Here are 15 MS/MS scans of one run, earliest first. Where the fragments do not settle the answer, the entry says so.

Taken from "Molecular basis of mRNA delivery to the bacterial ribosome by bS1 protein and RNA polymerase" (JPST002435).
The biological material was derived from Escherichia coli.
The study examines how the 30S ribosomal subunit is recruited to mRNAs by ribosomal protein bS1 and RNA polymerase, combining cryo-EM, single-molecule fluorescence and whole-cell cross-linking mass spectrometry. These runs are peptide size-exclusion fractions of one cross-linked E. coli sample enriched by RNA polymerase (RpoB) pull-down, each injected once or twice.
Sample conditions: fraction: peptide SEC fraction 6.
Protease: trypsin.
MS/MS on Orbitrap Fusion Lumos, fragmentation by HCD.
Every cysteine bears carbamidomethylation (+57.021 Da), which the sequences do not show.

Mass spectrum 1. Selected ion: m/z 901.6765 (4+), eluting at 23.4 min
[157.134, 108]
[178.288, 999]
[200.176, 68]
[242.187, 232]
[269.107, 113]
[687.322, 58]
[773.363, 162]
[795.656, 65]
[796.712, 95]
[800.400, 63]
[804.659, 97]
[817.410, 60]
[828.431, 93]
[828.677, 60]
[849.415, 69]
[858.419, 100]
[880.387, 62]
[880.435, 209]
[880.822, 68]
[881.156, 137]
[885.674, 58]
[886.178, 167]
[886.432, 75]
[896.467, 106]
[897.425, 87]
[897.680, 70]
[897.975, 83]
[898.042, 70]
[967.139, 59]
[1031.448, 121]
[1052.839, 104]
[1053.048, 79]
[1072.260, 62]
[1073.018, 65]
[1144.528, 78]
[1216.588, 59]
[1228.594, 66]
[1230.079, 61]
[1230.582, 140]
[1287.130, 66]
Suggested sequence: MHQFDKVEMVQIVRPEDSM[+15.9949]AALEEMTGHAEK selected as M+1 (50%); alternatively MHQFDKVEM[+15.9949]VQIVRPEDSMAALEEMTGHAEK selected as M+1 (5%); alternatively another sequence or form (45%)
Matched peaks (top candidate): 773.36 (y7), 1230.58 (b21 2+ M+1), 1031.45 (y9), 269.11 (b2), 796.71 (b20 3+), 1144.53 (y10), 886.43 (b7), 1230.08 (b21 2+), 687.32 (b11 2+)

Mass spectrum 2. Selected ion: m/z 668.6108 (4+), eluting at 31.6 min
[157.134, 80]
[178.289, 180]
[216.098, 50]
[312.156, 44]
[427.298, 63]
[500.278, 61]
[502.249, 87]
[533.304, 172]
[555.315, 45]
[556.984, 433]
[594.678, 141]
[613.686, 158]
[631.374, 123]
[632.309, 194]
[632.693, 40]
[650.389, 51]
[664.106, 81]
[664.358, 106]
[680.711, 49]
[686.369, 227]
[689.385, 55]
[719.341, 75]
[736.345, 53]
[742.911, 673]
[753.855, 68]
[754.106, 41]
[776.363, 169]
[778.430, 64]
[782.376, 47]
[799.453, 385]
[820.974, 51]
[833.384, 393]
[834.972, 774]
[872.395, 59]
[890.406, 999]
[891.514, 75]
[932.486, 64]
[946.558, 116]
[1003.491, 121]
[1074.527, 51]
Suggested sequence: KGAE[+14.0157]LANSFKPDVIIALGGGSPMDAAK (30%); alternatively another sequence or form (70%)
Matched peaks: 890.41 (y10), 834.97 (b16 2+), 742.91 (b14 2+), 556.98 (b16 3+), 833.38 (y9), 799.45 (b15 2+), 686.37 (b13 2+), 632.31 (y6), 533.30 (b15 3+), 776.36 (y8), 613.69 (b18 3+), 594.68 (b17 3+), 1003.49 (y11), 664.36 (precursor-NH3 4+), 502.25 (y11 2+), 664.11 (precursor-H2O 4+), 891.51 (b17 2+), 719.34 (y7), 932.49 (b9), 872.40 (y10-H2O), 1074.53 (y12), 680.71 (b21 3+), 312.16 (int(PDV)), 632.69 (b19 3+)

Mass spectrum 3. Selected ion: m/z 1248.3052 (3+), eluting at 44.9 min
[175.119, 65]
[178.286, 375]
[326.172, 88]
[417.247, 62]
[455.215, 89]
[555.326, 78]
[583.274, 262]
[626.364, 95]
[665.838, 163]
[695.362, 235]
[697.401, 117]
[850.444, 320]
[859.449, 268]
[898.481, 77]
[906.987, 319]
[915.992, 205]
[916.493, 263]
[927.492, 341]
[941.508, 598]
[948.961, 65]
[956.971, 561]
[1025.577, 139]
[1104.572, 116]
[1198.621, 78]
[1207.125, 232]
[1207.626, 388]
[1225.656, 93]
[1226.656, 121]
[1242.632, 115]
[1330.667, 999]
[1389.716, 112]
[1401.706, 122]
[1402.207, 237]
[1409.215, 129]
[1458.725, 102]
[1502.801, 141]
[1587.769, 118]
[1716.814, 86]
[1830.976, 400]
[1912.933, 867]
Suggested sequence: KGGVNVAAGTGISNYINTIPVEEQPEYPGNLE[+14.0157]LER (80%); alternatively another sequence or form (20%)
Matched peaks: 1330.67 (y11), 1912.93 (y16), 941.51 (y8), 956.97 (y16 2+), 1830.98 (b19), 1207.63 (b24 2+ M+1), 850.44 (b18-H2O 2+), 906.99 (b19-H2O 2+), 859.45 (b18 2+), 916.49 (b19 2+ M+1), 583.27 (int(PVEEQ)), 1402.21 (b27 2+ M+1), 695.36 (b15 2+), 1207.13 (b24 2+), 915.99 (b19 2+), 665.84 (y11 2+), 1502.80 (b16), 1025.58 (b12), 1401.71 (b27 2+), 1226.66 (b14), 1587.77 (y13), 697.40 (b8), 1104.57 (y9), 1242.63 (precursor-NH3 3+), 1389.72 (b15), 1458.73 (y12), 626.36 (b7), 455.22 (int(PVEE)), 326.17 (int(PVE)), 1716.81 (y14), 555.33 (b6), 1198.62 (b24-NH3 2+), 175.12 (y1), 417.25 (y3)

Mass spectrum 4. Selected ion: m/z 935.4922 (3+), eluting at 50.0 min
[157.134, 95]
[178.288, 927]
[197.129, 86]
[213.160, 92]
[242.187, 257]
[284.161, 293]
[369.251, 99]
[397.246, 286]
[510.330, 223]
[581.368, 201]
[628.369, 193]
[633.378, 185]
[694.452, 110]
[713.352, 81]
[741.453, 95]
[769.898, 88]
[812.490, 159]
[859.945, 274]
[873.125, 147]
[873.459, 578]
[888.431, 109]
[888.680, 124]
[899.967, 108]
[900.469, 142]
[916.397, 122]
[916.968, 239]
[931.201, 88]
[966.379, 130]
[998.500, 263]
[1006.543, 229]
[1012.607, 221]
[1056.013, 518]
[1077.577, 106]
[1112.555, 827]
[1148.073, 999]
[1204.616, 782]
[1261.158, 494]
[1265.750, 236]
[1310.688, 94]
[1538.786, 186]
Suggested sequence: unidentified

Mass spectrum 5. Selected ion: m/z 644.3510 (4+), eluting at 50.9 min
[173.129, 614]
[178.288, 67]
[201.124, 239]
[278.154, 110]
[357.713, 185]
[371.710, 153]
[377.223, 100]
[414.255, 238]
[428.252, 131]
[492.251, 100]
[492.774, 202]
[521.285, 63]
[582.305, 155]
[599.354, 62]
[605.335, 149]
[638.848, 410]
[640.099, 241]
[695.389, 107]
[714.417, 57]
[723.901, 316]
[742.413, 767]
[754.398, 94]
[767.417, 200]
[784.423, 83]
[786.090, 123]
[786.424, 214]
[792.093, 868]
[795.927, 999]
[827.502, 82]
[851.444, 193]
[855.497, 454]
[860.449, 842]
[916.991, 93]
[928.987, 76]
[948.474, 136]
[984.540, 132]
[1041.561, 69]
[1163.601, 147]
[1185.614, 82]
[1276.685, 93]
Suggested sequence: SLLREE[+14.0157]IEGSGILSKDDIIDVMK (75%); alternatively SLLRE[+14.0157]EIEGSGILSKDDIIDVMK (10%); alternatively another sequence or form (15%)
Source protein: DNA-directed RNA polymerase subunit beta (rpoB, P0A8V4)
Protein positions: 408-430
Matched peaks (top candidate): 795.93 (y15 2+), 792.09 (y21 3+), 860.45 (y16 2+), 742.41 (b6), 173.13 (a2), 855.50 (b7), 638.85 (y11 2+), 723.90 (y13 2+), 640.10 (precursor-NH3 4+), 201.12 (b2), 492.77 (b8 2+), 767.42 (y14 2+), 851.44 (y16-H2O 2+), 582.31 (y10 2+), 371.71 (b6 2+), 605.34 (y5), 1163.60 (y10), 948.47 (y8), 984.54 (b8), 428.25 (b7 2+), 278.15 (y2), 695.39 (y12 2+), 492.25 (y4), 377.22 (y3), 754.40 (y20 3+), 916.99 (y17 2+), 1276.69 (y11), 1185.61 (b11), 827.50 (a7), 928.99 (b17 2+), 1041.56 (b9), 521.29 (b9 2+), 599.35 (b5), 714.42 (a6)

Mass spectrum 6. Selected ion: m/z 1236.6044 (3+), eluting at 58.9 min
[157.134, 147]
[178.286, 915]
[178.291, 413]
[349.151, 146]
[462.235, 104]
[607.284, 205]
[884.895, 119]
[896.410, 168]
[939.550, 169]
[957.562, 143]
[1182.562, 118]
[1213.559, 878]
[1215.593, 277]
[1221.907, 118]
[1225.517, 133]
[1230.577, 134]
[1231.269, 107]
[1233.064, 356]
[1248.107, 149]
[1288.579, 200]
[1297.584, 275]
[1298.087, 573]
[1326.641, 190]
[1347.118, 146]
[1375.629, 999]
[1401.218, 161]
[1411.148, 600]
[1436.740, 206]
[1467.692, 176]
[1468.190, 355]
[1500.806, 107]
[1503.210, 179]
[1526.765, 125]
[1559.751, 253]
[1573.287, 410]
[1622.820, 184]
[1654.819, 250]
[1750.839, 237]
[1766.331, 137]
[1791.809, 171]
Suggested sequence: SRDQVDYM[+15.9949]DVSTQQVVSVGASLIPFLEHDDANR (60%); alternatively another sequence or form (40%)
Matched peaks: 1213.56 (y10), 1559.75 (b28 2+), 1654.82 (y15), 607.28 (y10 2+), 1326.64 (y11), 1248.11 (b23 2+), 1225.52 (b10), 1526.77 (y13), 884.90 (b15 2+), 1182.56 (b22-H2O 2+)

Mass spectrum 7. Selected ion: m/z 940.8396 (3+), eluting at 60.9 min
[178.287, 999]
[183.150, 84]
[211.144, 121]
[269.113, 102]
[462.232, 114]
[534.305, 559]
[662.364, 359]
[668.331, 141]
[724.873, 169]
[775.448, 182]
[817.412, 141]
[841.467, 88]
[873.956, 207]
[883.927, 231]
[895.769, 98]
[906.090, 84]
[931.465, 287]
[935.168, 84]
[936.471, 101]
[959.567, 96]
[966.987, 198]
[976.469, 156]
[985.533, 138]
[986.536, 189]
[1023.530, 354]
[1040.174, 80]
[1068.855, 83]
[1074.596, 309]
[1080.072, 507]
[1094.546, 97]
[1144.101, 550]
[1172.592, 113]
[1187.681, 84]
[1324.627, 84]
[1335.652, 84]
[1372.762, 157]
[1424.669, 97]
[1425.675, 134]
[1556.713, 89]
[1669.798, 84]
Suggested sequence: HHVPSVTSMPVYLGQLDALLQPYVR (90%)
Modifications: none
Chemical formula: C129H202N34O35S
Calculated mass: 2819.4793 Da
Precursor mass error: +6.3 ppm
Bond coverage: 11 of 24
Source protein: Uncharacterized protein YjjI (yjjI, P37342)
Protein positions: 107-131
Specificity: one end was not made by the enzyme
Residues the ladder does not order: H1-M9, P10-V11, G14-Q15, P22-R25
Matched peaks: 534.31 (y4), 1144.10 (b21 2+), 1080.07 (b20 2+), 662.36 (y5), 1023.53 (b19 2+), 1074.60 (y9), 931.47 (b17 2+), 873.96 (b16 2+), 966.99 (b18 2+), 775.45 (y6), 724.87 (b13 2+), 1372.76 (y12), 976.47 (b9), 668.33 (b12 2+), 817.41 (b15 2+), 462.23 (int(YLGQ)), 1172.59 (b11), 959.57 (y8), 935.17 (precursor-NH3 3+), 1335.65 (b12), 1187.68 (y10)

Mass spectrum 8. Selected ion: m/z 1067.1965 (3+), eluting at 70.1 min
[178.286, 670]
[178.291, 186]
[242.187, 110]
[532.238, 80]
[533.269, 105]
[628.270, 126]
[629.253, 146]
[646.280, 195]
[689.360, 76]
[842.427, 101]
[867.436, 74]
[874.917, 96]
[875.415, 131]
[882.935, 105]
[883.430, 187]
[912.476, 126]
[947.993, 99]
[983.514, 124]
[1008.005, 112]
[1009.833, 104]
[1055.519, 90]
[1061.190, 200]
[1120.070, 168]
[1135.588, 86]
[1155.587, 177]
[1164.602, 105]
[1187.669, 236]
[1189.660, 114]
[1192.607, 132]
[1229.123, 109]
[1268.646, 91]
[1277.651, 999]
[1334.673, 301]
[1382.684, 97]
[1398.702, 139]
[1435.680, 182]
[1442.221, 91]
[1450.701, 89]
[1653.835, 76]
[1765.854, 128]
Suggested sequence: TAGSSGANPFACIAAGIASLW[+3.9949]GPAHGGANEAALK (40%); alternatively another sequence or form (60%)
Matched peaks: 1277.65 (y26 2+), 1334.67 (y27 2+), 1061.19 (precursor-H2O 3+), 646.28 (b8), 1155.59 (y24 2+), 1120.07 (y23 2+), 629.25 (b8-NH3), 1398.70 (y29 2+), 1192.61 (y13), 912.48 (y19 2+), 628.27 (b8-H2O), 983.51 (y21 2+), 242.19 (y2-H2O), 1229.12 (y25 2+), 1009.83 (y32 3+), 947.99 (y20 2+), 1382.68 (y14), 1442.22 (y30 2+), 1268.65 (y26-H2O 2+), 1135.59 (y12), 532.24 (b7), 1653.84 (y17)

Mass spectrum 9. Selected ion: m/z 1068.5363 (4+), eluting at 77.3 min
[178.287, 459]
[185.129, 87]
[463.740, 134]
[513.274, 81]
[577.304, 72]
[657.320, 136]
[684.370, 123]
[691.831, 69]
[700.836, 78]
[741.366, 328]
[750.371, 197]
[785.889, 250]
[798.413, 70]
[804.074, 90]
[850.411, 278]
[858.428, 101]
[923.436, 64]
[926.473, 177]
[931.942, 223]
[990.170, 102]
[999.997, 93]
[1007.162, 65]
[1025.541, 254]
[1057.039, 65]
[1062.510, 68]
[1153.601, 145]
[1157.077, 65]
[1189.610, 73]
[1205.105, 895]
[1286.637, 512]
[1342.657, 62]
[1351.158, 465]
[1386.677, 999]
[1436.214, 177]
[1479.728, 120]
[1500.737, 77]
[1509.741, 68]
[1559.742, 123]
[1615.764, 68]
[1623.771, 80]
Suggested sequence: RIEDGINQVQCSVAEYPEAITYLLEQYDRVEAE[+14.0157]EAR (5%); alternatively RIEDGINQVQCSVAEYPEAITYLLEQYDRVE[+14.0157]AEEAR (5%); alternatively RIEDGINQVQCSVAEYPEAITYLLEQYDRVEAEE[+14.0157]AR (5%); alternatively RIEDGINQVQCSVAEYPEAITYLLE[+14.0157]QYDRVEAEEAR (5%); alternatively another sequence or form (80%)
Matched peaks (top candidate): 1386.68 (y23 2+), 1205.11 (y20 2+), 1286.64 (y21 2+), 1351.16 (y22 2+), 741.37 (b13-H2O 2+), 850.41 (b15 2+), 1025.54 (b9), 785.89 (b14 2+), 931.94 (b16 2+), 750.37 (b13 2+), 1436.21 (y24 2+), 926.47 (b8), 1153.60 (b10), 657.32 (b11 2+), 463.74 (b8 2+), 684.37 (b6), 1559.74 (y26 2+), 1479.73 (y25 2+), 1000.00 (y16 2+), 185.13 (int(AI)), 513.27 (b9 2+), 1623.77 (y27 2+), 700.84 (b12 2+), 577.30 (b10 2+), 798.41 (b7), 691.83 (b12-H2O 2+), 923.44 (b16-NH3 2+), 1342.66 (b34 3+)

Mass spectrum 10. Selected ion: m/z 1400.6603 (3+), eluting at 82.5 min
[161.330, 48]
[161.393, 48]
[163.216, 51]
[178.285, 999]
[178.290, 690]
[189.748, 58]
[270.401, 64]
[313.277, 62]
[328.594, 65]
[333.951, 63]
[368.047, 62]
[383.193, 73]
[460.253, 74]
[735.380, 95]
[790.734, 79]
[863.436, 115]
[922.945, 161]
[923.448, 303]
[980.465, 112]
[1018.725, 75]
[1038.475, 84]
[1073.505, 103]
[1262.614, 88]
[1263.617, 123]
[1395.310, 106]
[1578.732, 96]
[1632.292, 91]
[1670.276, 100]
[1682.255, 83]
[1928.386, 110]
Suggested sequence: TMYATLEEAIDAAREEFLADNPGIDAEDAN[+0.9840]VQQFNAQK (35%); alternatively TMYATLEEAIDAAREEFLADNPGIDAEDANVQQFNAQK selected as M+1 (10%); alternatively TMYATLEEAIDAAREEFLADNPGIDAEDANVQ[+0.9840]QFNAQK (5%); alternatively another sequence or form (50%)
Matched peaks (top candidate): 923.45 (y17 2+), 1263.62 (y11), 863.44 (y7), 980.47 (y18 2+), 1073.51 (y20 2+), 1578.73 (y14), 735.38 (y6), 460.25 (y4)

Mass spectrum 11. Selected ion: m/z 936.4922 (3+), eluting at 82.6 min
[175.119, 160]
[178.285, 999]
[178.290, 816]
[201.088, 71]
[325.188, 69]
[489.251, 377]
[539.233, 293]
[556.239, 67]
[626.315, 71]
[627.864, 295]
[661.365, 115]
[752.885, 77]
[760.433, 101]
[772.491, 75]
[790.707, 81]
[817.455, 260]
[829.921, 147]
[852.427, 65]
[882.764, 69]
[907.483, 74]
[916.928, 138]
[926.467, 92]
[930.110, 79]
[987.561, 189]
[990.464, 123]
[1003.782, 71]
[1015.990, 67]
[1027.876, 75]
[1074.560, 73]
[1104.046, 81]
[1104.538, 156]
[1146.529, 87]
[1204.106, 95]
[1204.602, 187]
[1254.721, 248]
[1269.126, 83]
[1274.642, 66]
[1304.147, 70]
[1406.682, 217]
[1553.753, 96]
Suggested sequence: IYPIAQCN[+0.9840]NAFIFPGIGLGVIASGASR (40%); alternatively IYPIAQCNN[+0.9840]AFIFPGIGLGVIASGASR (35%); alternatively IYPIAQ[+0.9840]CNNAFIFPGIGLGVIASGASR (15%)
Source protein: NAD-dependent malic enzyme (maeA, Q8XAS9)
Protein positions: 455-481
Matched peaks (top candidate): 627.86 (y14 2+), 817.46 (y9), 1254.72 (y14), 1406.68 (b12), 987.56 (y11), 175.12 (y1), 661.37 (y7), 760.43 (y8), 1553.75 (b13), 1146.53 (b10), 325.19 (int(PGIG))

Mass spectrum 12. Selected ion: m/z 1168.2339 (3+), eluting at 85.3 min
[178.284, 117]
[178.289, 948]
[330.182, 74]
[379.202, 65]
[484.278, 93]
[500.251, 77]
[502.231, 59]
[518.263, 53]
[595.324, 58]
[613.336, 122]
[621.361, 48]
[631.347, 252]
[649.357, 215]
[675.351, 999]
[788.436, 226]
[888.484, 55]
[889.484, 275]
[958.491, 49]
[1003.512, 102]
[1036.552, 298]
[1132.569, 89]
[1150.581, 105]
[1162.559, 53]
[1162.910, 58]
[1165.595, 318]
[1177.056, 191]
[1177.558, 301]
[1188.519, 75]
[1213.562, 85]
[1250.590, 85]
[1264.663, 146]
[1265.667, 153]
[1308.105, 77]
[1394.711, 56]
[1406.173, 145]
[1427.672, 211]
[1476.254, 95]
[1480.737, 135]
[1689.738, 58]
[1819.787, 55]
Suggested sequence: FSLSTLPAADFPNLDDW[+3.9949]QSEVEFTLPQATMK (35%); alternatively another sequence or form (65%)
Matched peaks: 675.35 (y6), 1165.60 (y10), 1177.56 (y20 2+ M+1), 1036.55 (y9), 889.48 (y8), 631.35 (b6-H2O), 788.44 (y7), 649.36 (b6), 1427.67 (y25 2+), 1177.06 (y20 2+), 1265.67 (y11 M+1), 1264.66 (y11), 1480.74 (y13), 1150.58 (b11), 1003.51 (b10), 1132.57 (b11-H2O), 1250.59 (y21 2+), 1308.11 (y22 2+), 330.18 (b3-H2O), 379.20 (y3), 502.23 (int(PAADF)), 888.48 (b9), 1162.56 (precursor-NH3 3+), 518.26 (b5-H2O), 621.36 (a6)

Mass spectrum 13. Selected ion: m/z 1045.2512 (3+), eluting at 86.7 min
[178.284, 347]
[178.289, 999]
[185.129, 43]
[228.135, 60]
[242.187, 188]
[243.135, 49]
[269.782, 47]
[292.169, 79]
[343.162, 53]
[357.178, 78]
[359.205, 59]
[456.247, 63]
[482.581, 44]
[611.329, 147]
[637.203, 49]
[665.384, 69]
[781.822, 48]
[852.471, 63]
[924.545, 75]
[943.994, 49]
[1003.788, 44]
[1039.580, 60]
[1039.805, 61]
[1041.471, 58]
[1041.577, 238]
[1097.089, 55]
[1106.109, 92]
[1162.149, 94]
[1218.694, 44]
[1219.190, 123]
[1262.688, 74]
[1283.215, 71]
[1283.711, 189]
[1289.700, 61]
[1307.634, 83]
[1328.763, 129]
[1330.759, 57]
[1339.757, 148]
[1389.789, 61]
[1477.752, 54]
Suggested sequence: LNEVIELLQPAWQKE[+14.0157]PDLNLLQFLQK (35%); alternatively another sequence or form (65%)
Matched peaks: 1041.58 (y17 2+), 1283.71 (y21 2+ M+1), 1339.76 (y22 2+), 611.33 (int(PAWQK)), 1328.76 (y11), 1219.19 (y20 2+ M+1), 1162.15 (y19 2+), 357.18 (b3), 924.55 (b8), 1283.22 (y21 2+), 456.25 (b4), 228.14 (b2), 1039.58 (precursor-NH3 3+), 1330.76 (y22-H2O 2+), 1097.09 (y18-NH3 2+), 343.16 (int(NEV)), 1218.69 (y20 2+)

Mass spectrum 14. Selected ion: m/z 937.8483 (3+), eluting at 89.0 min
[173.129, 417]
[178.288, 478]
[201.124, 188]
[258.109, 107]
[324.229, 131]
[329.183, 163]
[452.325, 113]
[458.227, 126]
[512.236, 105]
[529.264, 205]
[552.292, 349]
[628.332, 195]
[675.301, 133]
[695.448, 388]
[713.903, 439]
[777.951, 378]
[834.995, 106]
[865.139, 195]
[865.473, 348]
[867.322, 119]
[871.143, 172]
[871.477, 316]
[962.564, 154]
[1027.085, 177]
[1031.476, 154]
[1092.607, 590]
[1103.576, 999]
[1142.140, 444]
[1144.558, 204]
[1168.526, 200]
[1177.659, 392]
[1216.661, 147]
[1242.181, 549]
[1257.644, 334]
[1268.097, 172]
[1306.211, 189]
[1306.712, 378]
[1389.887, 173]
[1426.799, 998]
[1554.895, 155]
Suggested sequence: SLQEAVMEE[+14.0157]IIKPILPAEWLTSATK (80%); alternatively SLQEAVME[+14.0157]EIIKPILPAEWLTSATK (10%)
Source protein: S-adenosylmethionine synthase (metK, P0A819)
Protein positions: 198-222
Matched peaks (top candidate): 1103.58 (y10), 1426.80 (y13), 1092.61 (y19 2+), 1242.18 (y22 2+), 1142.14 (y20 2+), 713.90 (y13 2+), 173.13 (a2), 1177.66 (y21 2+), 1306.71 (y23 2+ M+1), 777.95 (y14 2+), 552.29 (y10 2+), 1257.64 (b11), 871.48 (y23 3+ M+1), 529.26 (b5), 1144.56 (b10), 628.33 (b6), 1306.21 (y23 2+), 201.12 (b2), 1027.09 (y18 2+), 871.14 (y23 3+), 329.18 (b3), 1554.90 (y14), 1031.48 (b9), 962.56 (y17 2+), 1216.66 (y11), 324.23 (int(PIL)), 458.23 (b4), 452.33 (int(IIKP)), 258.11 (int(QE)), 512.24 (b5-NH3)

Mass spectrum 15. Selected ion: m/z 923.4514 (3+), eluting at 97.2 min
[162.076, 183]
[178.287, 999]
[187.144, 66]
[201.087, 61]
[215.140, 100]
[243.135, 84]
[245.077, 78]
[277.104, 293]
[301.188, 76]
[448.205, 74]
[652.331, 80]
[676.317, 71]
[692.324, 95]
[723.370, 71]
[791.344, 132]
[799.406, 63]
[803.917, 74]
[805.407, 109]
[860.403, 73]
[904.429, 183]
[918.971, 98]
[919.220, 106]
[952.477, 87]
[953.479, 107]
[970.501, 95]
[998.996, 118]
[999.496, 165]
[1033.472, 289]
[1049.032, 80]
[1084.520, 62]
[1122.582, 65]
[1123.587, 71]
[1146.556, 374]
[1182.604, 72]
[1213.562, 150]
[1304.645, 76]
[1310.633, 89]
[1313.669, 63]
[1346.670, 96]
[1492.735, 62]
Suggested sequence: IKASDESELESLLDATAYEALLEDE[+14.0157] (35%); alternatively IMNTNEAGDGALAALLHDITANSYHR (5%); alternatively another sequence or form (60%)
Matched peaks (top candidate): 277.10 (y2), 162.08 (y1), 860.40 (b8), 1084.52 (b10-H2O)